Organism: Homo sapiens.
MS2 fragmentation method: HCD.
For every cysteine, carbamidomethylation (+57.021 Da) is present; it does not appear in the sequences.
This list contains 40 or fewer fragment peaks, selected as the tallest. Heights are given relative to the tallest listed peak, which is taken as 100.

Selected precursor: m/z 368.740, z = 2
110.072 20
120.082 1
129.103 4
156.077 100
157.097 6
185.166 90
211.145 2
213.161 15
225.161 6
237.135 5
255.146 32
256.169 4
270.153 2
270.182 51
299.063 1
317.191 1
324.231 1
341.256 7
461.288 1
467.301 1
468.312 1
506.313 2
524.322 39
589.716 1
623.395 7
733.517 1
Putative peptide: LVGVLVH
How sure: moderate, 80%
Competing matches: LVGVIVH, very weak, 15%
Peak labels under the best match:
110.07 imm(H)
129.10 internal VG-CO
156.08 y1
157.10 internal VG
185.17 a2
213.16 b2
237.14 y2-H2O
255.15 y2
256.17 internal VGV
270.18 b3
467.30 y4
524.32 y5
623.40 y6